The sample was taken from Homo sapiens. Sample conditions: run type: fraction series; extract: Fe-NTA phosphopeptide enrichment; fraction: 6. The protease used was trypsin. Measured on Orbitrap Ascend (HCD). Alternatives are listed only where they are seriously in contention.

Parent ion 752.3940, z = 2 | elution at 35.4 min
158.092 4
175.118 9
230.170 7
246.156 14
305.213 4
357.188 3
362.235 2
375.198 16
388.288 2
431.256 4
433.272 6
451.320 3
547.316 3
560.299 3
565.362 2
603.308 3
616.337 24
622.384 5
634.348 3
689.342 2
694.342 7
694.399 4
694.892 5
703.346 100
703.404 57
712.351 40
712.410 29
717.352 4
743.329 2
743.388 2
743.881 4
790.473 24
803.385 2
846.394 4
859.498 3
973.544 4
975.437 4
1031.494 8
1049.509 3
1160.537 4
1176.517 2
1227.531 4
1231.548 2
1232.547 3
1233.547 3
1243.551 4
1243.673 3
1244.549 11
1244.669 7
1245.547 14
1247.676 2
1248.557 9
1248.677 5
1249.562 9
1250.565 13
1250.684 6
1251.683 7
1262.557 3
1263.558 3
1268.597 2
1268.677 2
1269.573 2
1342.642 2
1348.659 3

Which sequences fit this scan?
[TMTpro]-QNS[Phospho]PAGNK[TMTpro]
Probability: 99%

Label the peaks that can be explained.
p-H3PO4++ at 703.404 | y5 at 790.473 | b3-H3PO4 at 616.337 | b1 at 433.272 | y3 at 622.384 | y7-H3PO4 at 973.544 | p-NH3++ at 743.881 | tag ion at 305.213 | y1 at 451.320 | b2 at 547.316 | y6-H3PO4 at 859.498 | p-H2O++ at 743.388 | y2 at 565.362

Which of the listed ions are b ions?
b1 and b2.